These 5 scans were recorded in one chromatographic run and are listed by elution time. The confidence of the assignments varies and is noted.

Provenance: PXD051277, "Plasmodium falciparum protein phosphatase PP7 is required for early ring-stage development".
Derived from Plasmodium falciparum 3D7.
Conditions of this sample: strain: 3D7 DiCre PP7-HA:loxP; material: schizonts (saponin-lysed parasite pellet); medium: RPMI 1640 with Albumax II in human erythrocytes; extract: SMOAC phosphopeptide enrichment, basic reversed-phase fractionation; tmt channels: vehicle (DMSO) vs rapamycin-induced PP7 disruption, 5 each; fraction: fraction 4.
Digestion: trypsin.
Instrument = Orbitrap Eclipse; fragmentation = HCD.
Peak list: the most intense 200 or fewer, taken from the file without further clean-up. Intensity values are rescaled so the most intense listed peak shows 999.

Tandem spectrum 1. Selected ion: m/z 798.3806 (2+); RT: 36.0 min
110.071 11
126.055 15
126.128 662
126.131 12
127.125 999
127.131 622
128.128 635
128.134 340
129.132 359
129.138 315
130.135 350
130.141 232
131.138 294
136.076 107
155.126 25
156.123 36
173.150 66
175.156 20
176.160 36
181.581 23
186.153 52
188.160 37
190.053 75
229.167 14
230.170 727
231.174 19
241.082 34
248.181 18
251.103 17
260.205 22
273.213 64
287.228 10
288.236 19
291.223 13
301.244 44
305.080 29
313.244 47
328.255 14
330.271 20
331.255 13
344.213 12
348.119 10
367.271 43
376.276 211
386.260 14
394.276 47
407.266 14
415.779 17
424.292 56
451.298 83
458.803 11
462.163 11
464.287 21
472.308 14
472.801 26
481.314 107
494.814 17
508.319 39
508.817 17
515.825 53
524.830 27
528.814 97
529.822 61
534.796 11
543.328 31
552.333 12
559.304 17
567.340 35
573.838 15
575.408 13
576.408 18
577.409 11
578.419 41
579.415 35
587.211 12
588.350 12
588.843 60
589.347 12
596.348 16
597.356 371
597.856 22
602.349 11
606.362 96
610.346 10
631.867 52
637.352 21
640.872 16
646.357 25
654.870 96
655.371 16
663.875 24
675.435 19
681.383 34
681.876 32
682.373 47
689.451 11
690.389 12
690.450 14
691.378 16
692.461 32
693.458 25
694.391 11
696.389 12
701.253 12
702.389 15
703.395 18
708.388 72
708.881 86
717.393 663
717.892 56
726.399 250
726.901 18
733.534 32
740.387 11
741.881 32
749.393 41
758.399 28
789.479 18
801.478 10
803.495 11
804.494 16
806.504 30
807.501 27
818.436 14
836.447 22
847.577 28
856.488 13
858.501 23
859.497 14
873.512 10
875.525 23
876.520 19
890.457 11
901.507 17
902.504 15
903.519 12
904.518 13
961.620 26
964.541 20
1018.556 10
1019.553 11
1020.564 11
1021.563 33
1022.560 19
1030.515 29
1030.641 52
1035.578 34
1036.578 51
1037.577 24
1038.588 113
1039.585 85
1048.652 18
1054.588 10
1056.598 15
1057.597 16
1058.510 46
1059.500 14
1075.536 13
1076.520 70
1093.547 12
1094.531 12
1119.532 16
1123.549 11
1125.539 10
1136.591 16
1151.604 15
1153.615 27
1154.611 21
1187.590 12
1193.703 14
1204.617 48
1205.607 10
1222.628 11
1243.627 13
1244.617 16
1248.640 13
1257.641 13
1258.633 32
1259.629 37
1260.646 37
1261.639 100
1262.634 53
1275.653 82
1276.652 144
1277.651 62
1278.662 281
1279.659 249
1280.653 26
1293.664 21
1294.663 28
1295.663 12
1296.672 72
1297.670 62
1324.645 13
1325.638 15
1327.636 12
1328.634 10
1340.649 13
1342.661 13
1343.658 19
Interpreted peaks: 126.128 -> reporter ion; 126.131 -> reporter ion; 127.125 -> reporter ion; 127.131 -> reporter ion; 128.128 -> reporter ion; 128.134 -> reporter ion; 129.132 -> reporter ion; 129.138 -> reporter ion; 130.135 -> reporter ion; 130.141 -> reporter ion; 131.138 -> reporter ion; 136.076 -> immonium Y; 190.053 -> b1; 230.170 -> cleaved tag; 231.174 -> cleaved tag iso1; 241.082 -> b2-CH4SO; 305.080 -> b2; 376.276 -> y1; 472.801 -> y4-NH3(2+); 481.314 -> y4(2+); 515.825 -> y5-H3PO4(2+); 597.356 -> y6-H3PO4(2+); 597.856 -> y6-H3PO4(2+) iso1; 654.870 -> y7-H3PO4(2+); 655.371 -> y7-H3PO4(2+) iso1; 733.534 -> y2; 749.393 -> prec-H3PO4(2+); 847.577 -> y3; 961.620 -> y4; 1030.641 -> y5-H3PO4; 1193.703 -> y6-H3PO4
Likeliest peptide: [+42.0106]-M[+15.9949]DYS[+79.9663]NNK[+229.1629]K[+229.1629]
Chance of being right: 98%
Alternatives: none in contention

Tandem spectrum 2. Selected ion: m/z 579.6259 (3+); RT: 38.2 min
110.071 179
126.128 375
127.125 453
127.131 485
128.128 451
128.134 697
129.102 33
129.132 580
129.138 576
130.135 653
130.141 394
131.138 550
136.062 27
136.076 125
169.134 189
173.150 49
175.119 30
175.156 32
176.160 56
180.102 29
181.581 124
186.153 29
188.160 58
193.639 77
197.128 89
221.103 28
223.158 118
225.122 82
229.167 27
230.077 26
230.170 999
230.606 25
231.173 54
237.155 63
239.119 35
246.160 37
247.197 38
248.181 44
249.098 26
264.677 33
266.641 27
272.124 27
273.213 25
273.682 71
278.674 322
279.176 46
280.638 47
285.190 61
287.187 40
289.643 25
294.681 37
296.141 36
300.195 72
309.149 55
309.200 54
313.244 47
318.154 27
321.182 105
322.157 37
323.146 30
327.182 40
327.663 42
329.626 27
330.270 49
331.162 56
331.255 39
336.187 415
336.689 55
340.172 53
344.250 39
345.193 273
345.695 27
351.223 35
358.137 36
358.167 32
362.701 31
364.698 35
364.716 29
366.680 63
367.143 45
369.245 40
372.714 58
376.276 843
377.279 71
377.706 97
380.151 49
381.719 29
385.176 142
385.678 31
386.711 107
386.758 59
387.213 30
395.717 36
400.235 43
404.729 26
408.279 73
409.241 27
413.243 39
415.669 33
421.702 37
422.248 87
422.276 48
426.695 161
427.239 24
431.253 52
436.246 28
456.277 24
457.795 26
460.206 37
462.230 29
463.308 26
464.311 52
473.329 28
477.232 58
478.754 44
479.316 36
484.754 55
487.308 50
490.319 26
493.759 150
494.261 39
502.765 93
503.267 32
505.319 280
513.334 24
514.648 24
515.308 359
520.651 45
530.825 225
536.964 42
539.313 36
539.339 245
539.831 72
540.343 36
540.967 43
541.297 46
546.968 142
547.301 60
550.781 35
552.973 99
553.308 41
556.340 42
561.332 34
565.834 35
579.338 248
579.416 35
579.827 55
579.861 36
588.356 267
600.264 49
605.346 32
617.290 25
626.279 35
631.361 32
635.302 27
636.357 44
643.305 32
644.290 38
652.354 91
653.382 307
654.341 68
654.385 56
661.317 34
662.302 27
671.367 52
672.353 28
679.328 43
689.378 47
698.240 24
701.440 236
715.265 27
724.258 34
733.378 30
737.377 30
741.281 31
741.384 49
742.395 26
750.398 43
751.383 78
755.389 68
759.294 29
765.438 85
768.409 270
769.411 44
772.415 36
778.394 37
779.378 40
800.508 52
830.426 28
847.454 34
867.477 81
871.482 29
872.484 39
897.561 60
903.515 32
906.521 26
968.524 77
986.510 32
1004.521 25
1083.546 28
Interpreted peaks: 126.128 -> reporter ion; 127.125 -> reporter ion; 127.131 -> reporter ion; 128.128 -> reporter ion; 128.134 -> reporter ion; 129.132 -> reporter ion; 129.138 -> reporter ion; 130.135 -> reporter ion; 130.141 -> reporter ion; 131.138 -> reporter ion; 136.076 -> immonium Y; 193.639 -> b1(2+); 230.170 -> cleaved tag; 231.173 -> cleaved tag iso1; 237.155 -> b2(2+); 278.674 -> b3-H3PO4(2+); 279.176 -> b3-H3PO4(2+) iso1; 327.663 -> b3(2+); 336.187 -> b4-H3PO4(2+); 336.689 -> b4-H3PO4(2+) iso1; 376.276 -> y1; 377.279 -> y1 iso1; 385.176 -> b4(2+); 385.678 -> b4(2+) iso1; 386.711 -> b5-H3PO4(2+); 387.213 -> b5-H3PO4(2+) iso1; 426.695 -> b5-H2O(2+); 436.246 -> b6-H3PO4(2+); 456.277 -> b2-NH3; 493.759 -> b7-H3PO4(2+); 494.261 -> b7-H3PO4(2+) iso1; 539.339 -> y2; 540.343 -> y2 iso1; 546.968 -> prec-H3PO4(3+); 547.301 -> prec-H3PO4(3+) iso1; 550.781 -> b8-H3PO4(2+); 556.340 -> b3-H3PO4; 636.357 -> y3-NH3; 653.382 -> y3; 654.385 -> y3 iso1; 671.367 -> b4-H3PO4; 750.398 -> y4-H2O; 751.383 -> y4-NH3; 768.409 -> y4; 769.411 -> y4 iso1; 772.415 -> b5-H3PO4; 867.477 -> y5; 871.482 -> b6-H3PO4; 968.524 -> y6; 986.510 -> b7-H3PO4; 1083.546 -> y7
Likeliest peptide: [+229.1629]-RST[+79.9663]DTVDNYK[+229.1629]
Chance of being right: 85%
Alternatives: [+229.1629]-RS[+79.9663]TDTVDNYK[+229.1629] (10%)
Too few site-determining ions to place the modification firmly.

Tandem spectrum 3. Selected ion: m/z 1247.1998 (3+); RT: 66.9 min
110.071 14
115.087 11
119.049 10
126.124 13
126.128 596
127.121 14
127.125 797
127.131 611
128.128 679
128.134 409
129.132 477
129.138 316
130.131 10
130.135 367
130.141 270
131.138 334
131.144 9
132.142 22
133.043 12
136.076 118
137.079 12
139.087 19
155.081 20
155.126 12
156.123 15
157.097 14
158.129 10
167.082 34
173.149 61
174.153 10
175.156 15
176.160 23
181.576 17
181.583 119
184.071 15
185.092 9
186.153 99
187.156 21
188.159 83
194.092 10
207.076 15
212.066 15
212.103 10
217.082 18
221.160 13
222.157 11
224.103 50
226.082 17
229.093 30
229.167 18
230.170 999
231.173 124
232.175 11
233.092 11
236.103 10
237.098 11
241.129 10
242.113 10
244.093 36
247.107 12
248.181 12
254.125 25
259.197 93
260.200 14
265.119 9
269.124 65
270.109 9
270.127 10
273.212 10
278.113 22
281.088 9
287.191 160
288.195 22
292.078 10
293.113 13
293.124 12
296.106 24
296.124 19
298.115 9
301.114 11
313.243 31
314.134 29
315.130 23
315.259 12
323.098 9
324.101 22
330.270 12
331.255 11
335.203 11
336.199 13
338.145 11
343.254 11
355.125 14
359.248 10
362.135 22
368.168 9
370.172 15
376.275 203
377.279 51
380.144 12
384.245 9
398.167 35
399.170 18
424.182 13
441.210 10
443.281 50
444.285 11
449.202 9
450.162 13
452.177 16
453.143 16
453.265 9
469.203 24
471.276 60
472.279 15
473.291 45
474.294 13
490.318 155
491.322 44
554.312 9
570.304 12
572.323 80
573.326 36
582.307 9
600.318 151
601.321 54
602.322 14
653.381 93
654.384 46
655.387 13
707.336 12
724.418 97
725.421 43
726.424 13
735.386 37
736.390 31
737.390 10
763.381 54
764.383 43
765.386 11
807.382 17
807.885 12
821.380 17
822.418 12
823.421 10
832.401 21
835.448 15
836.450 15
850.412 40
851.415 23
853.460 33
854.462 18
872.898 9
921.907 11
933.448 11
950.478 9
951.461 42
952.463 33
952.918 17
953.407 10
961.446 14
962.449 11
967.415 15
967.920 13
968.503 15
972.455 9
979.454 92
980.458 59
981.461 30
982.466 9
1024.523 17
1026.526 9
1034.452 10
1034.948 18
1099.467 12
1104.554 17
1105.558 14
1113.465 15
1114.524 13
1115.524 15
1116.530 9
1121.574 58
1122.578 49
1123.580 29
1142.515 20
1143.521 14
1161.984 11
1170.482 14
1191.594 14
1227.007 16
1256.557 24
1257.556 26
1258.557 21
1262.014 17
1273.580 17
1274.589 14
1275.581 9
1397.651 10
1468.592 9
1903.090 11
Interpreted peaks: 126.124 -> reporter ion; 126.128 -> reporter ion; 127.121 -> reporter ion; 127.125 -> reporter ion; 127.131 -> reporter ion; 128.128 -> reporter ion; 128.134 -> reporter ion; 129.132 -> reporter ion; 129.138 -> reporter ion; 130.131 -> reporter ion; 130.135 -> reporter ion; 130.141 -> reporter ion; 131.138 -> reporter ion; 131.144 -> reporter ion; 132.142 -> reporter ion iso1; 133.043 -> immonium C(cam); 136.076 -> immonium Y; 137.079 -> immonium Y iso1; 230.170 -> cleaved tag; 231.173 -> cleaved tag iso1; 232.175 -> cleaved tag iso2; 259.197 -> a1; 260.200 -> a1 iso1; 269.124 -> internal PGN; 270.127 -> internal PGN iso1; 287.191 -> b1; 288.195 -> b1 iso1; 296.124 -> internal PSE-H2O; 301.114 -> internal GNE; 314.134 -> internal PSE; 315.130 -> internal NEA; 359.248 -> y1-NH3; 362.135 -> internal SEY-H2O; 376.275 -> y1; 377.279 -> y1 iso1; 380.144 -> internal SEY; 384.245 -> b2; 398.167 -> internal PGNE; 399.170 -> internal PGNE iso1; 443.281 -> a3; 444.285 -> a3 iso1; 453.143 -> internal C[+57.0215]YE; 453.265 -> b3-H2O; 469.203 -> internal PGNEA; 471.276 -> b3; 472.279 -> b3 iso1; 473.291 -> y2-NH3; 474.294 -> y2-NH3 iso1; 490.318 -> y2; 491.322 -> y2 iso1; 572.323 -> a4; 573.326 -> a4 iso1; 582.307 -> b4-H2O; 600.318 -> b4; 601.321 -> b4 iso1; 602.322 -> b4 iso2; 653.381 -> y3; 654.384 -> y3 iso1; 655.387 -> y3 iso2; 724.418 -> y4; 725.421 -> y4 iso1; 726.424 -> y4 iso2; 735.386 -> a5; 736.390 -> a5 iso1; 737.390 -> a5 iso2; 763.381 -> b5; 764.383 -> b5 iso1; 765.386 -> b5 iso2; 822.418 -> a6; 823.421 -> a6 iso1; 832.401 -> b6-H2O; 835.448 -> y5-H2O; 836.450 -> y5-H2O iso1; 850.412 -> b6; 851.415 -> b6 iso1; 853.460 -> y5; 854.462 -> y5 iso1; 950.478 -> y6-NH3; 951.461 -> a7; 952.463 -> a7 iso1; 961.446 -> b7-H2O; 962.449 -> b7-H2O iso1; 979.454 -> b7; 980.458 -> b7 iso1; 981.461 -> b7 iso2; 982.466 -> b7 iso3; 1024.523 -> y7; 1104.554 -> y8-NH3; 1105.558 -> y8-NH3 iso1; 1114.524 -> a8; 1115.524 -> a8 iso1; 1116.530 -> a8 iso2; 1121.574 -> y8; 1122.578 -> y8 iso1; 1123.580 -> y8 iso2; 1142.515 -> b8; 1143.521 -> b8 iso1; 1256.557 -> b9; 1257.556 -> b9 iso1; 1258.557 -> b9 iso2
Likeliest peptide: [+229.1629]-GPSEYSEYNRNNMC[+57.0215]YENNS[+79.9663]PGNEAYNK[+229.1629]
Chance of being right: 90%
Alternatives: [+229.1629]-GPSEYSEYNRNNMC[+57.0215]Y[+79.9663]ENNSPGNEAYNK[+229.1629] (10%)
Too few site-determining ions to place the modification firmly.

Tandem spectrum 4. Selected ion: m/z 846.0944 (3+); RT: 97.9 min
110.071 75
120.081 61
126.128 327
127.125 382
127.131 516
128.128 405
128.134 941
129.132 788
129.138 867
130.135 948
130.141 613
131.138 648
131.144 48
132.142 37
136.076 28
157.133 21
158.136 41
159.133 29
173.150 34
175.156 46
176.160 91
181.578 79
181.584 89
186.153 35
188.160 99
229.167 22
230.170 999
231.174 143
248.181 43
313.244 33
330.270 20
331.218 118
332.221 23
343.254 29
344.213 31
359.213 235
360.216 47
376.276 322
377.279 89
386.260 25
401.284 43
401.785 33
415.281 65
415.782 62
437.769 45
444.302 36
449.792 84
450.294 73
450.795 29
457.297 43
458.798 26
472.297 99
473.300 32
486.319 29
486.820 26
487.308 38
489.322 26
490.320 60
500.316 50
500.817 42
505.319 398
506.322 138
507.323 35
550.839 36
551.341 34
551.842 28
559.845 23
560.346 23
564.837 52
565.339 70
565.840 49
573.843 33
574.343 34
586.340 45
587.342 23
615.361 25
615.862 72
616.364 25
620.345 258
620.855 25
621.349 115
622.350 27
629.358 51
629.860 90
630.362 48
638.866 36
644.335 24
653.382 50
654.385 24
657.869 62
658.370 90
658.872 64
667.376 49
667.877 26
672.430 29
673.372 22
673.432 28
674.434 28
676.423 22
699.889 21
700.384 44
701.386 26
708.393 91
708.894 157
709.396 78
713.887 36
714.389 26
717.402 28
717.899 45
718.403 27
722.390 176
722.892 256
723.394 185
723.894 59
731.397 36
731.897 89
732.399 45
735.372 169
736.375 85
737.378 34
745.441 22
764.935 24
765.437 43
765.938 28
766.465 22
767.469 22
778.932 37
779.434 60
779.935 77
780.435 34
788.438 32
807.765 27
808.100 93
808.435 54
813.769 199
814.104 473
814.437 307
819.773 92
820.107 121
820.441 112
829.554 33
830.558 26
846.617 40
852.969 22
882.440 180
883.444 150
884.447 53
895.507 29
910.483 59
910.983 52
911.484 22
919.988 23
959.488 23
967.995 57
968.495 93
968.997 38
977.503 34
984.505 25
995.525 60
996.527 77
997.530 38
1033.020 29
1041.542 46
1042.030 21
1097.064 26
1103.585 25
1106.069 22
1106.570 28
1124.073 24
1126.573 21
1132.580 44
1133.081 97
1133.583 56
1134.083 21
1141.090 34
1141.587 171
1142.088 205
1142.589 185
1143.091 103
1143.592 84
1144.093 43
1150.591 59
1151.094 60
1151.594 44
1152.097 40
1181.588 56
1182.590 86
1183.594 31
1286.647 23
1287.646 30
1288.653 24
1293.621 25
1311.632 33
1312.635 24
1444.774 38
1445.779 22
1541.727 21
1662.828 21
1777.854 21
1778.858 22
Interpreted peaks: 120.081 -> immonium F; 126.128 -> reporter ion; 127.125 -> reporter ion; 127.131 -> reporter ion; 128.128 -> reporter ion; 128.134 -> reporter ion; 129.132 -> reporter ion; 129.138 -> reporter ion; 130.135 -> reporter ion; 130.141 -> reporter ion; 131.138 -> reporter ion; 131.144 -> reporter ion; 132.142 -> reporter ion iso1; 230.170 -> cleaved tag; 231.174 -> cleaved tag iso1; 331.218 -> a1; 332.221 -> a1 iso1; 359.213 -> b1; 360.216 -> b1 iso1; 376.276 -> y1; 377.279 -> y1 iso1; 415.281 -> b3(2+); 415.782 -> b3(2+) iso1; 444.302 -> a2; 449.792 -> b4-H3PO4(2+); 450.294 -> b4-H3PO4(2+) iso1; 450.795 -> b4-H3PO4(2+) iso2; 472.297 -> b2; 473.300 -> b2 iso1; 487.308 -> y2-H2O; 500.316 -> b5-H3PO4(2+); 500.817 -> b5-H3PO4(2+) iso1; 505.319 -> y2; 506.322 -> y2 iso1; 507.323 -> y2 iso2; 564.837 -> b6-H3PO4(2+); 565.339 -> b6-H3PO4(2+) iso1; 565.840 -> b6-H3PO4(2+) iso2; 620.345 -> y3; 621.349 -> y3 iso1; 622.350 -> y3 iso2; 629.358 -> b7-H3PO4(2+); 657.869 -> b8-H3PO4(2+); 658.370 -> b8-H3PO4(2+) iso1; 658.872 -> b8-H3PO4(2+) iso2; 722.390 -> b9-H3PO4(2+); 722.892 -> b9-H3PO4(2+) iso1; 723.394 -> b9-H3PO4(2+) iso2; 723.894 -> b9-H3PO4(2+) iso3; 735.372 -> y4; 736.375 -> y4 iso1; 737.378 -> y4 iso2; 778.932 -> b10-H3PO4(2+); 779.434 -> b10-H3PO4(2+) iso1; 779.935 -> b10-H3PO4(2+) iso2; 780.435 -> b10-H3PO4(2+) iso3; 829.554 -> b3; 830.558 -> b3 iso1; 882.440 -> y5; 883.444 -> y5 iso1; 884.447 -> y5 iso2; 995.525 -> y6; 1181.588 -> y8
Likeliest peptide: [+229.1629]-ELK[+229.1629]S[+79.9663]TEEGELFDDEK[+229.1629]
Chance of being right: 70%
Alternatives: [+229.1629]-ELK[+229.1629]ST[+79.9663]EEGELFDDEK[+229.1629] (30%)
Too few site-determining ions to place the modification firmly.

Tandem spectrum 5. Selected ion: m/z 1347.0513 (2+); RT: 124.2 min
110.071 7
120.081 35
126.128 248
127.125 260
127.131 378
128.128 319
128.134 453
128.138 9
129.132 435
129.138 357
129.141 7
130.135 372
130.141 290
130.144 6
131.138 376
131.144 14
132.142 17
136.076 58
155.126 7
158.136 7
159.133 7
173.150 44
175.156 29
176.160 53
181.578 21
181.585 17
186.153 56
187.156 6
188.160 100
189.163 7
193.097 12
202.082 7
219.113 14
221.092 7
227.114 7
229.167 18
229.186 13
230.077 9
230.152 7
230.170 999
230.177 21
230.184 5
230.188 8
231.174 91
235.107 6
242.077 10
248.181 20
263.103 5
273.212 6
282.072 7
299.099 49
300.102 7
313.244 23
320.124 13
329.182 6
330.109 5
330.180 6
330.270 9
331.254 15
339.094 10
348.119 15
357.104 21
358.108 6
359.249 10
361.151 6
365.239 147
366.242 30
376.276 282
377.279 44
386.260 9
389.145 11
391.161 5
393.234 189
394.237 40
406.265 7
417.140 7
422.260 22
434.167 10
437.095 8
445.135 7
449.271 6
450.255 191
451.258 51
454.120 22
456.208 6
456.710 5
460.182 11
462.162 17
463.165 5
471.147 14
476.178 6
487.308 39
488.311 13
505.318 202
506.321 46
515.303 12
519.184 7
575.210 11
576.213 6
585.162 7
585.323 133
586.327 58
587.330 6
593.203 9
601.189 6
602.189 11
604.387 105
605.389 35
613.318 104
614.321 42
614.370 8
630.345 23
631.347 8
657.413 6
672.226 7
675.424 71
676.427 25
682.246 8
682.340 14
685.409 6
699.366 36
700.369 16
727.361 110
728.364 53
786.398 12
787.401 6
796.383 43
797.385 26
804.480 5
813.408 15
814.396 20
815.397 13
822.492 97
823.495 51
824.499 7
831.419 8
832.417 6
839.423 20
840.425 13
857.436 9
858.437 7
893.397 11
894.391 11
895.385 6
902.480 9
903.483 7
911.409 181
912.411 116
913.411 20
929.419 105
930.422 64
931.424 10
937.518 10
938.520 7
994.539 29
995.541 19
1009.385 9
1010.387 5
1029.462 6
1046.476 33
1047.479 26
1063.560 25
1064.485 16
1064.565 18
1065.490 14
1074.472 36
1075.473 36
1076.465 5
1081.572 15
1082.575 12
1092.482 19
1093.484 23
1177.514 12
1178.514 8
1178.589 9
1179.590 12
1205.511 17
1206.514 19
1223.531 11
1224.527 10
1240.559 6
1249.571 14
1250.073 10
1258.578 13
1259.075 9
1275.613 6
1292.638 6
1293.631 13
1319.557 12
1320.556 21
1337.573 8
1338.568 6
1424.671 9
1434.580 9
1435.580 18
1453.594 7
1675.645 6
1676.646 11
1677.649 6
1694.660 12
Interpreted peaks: 120.081 -> immonium F; 126.128 -> reporter ion; 127.125 -> reporter ion; 127.131 -> reporter ion; 128.128 -> reporter ion; 128.134 -> reporter ion; 128.138 -> reporter ion; 129.132 -> reporter ion; 129.138 -> reporter ion; 129.141 -> reporter ion; 130.135 -> reporter ion; 130.141 -> reporter ion; 130.144 -> reporter ion; 131.138 -> reporter ion; 131.144 -> reporter ion; 132.142 -> reporter ion iso1; 136.076 -> immonium Y; 193.097 -> internal GY-CO; 202.082 -> internal ND-CO; 219.113 -> internal FA; 221.092 -> internal GY; 230.077 -> internal ND; 230.170 -> cleaved tag; 235.107 -> internal DF-CO; 263.103 -> internal DF; 320.124 -> internal GDF; 359.249 -> y1-NH3; 365.239 -> a1; 366.242 -> a1 iso1; 376.276 -> y1; 377.279 -> y1 iso1; 391.161 -> internal GDFA; 393.234 -> b1; 394.237 -> b1 iso1; 422.260 -> a2; 450.255 -> b2; 451.258 -> b2 iso1; 487.308 -> y2-H2O; 488.311 -> y2-H2O iso1; 505.318 -> y2; 506.321 -> y2 iso1; 585.323 -> a3; 586.327 -> a3 iso1; 587.330 -> a3 iso2; 604.387 -> y3; 605.389 -> y3 iso1; 613.318 -> b3; 614.321 -> b3 iso1; 657.413 -> y4-H2O; 675.424 -> y4; 676.427 -> y4 iso1; 699.366 -> a4; 700.369 -> a4 iso1; 727.361 -> b4; 728.364 -> b4 iso1; 796.383 -> b5-H3PO4; 797.385 -> b5-H3PO4 iso1; 804.480 -> y5-H2O; 822.492 -> y5; 823.495 -> y5 iso1; 824.499 -> y5 iso2; 911.409 -> b6-H3PO4; 912.411 -> b6-H3PO4 iso1; 913.411 -> b6-H3PO4 iso2; 937.518 -> y6; 938.520 -> y6 iso1; 994.539 -> y7; 995.541 -> y7 iso1; 1009.385 -> b6; 1010.387 -> b6 iso1; 1063.560 -> y8-H3PO4; 1064.565 -> y8-H3PO4 iso1; 1074.472 -> b7-H3PO4; 1075.473 -> b7-H3PO4 iso1; 1178.589 -> y9-H3PO4; 1179.590 -> y9-H3PO4 iso1; 1205.511 -> b8-H3PO4; 1206.514 -> b8-H3PO4 iso1; 1292.638 -> y10-H3PO4; 1319.557 -> b9-H3PO4; 1434.580 -> b10-H3PO4
Likeliest peptide: [+229.1629]-YGYNS[+79.9663]DYMNDS[+79.9663]GDFAVEK[+229.1629]
Chance of being right: 90%
Alternatives: [+229.1629]-YGYNSDY[+79.9663]MNDS[+79.9663]GDFAVEK[+229.1629] (5%)
Too few site-determining ions to place the modification firmly.